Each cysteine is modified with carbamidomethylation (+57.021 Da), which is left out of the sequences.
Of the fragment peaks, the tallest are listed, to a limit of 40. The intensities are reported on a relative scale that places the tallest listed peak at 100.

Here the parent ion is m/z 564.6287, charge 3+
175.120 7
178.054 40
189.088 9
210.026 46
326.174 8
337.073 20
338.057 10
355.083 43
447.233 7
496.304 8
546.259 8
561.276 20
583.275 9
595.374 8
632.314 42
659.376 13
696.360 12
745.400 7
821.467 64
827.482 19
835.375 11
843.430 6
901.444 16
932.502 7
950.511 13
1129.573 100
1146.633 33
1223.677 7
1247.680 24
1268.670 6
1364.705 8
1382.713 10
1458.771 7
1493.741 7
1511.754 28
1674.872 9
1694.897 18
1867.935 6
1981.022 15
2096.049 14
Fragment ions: 821.467 y7 | 1146.633 y10 | 1247.680 y11 | 950.511 y8 | 189.088 a2 | 496.304 y4 | 595.374 y5 | 546.259 b5 | 326.174 internal PVE | 932.502 y8-H2O | 175.120 y1 | 1458.771 y13-NH3
Suggested sequence: DTGK[Carbamyl]TPVEPEVAIHR
Estimated confidence: 0.55
Also possible: [Carbamyl]-DTGKTPVEPEVAIHR (confidence 0.30); something unlisted (confidence 0.15)
The peaks do not settle the modification site.
From protein: Small ribosomal subunit protein uS10 (RPS20, P60866)

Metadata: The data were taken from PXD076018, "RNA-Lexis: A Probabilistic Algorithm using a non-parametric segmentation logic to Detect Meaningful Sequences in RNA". The sample comes from Homo sapiens. The protease used was trypsin. Mass spectrometer: Orbitrap Exploris 480. Fragment m/z values are singly charged equivalents where a charge could be assigned, and as recorded otherwise.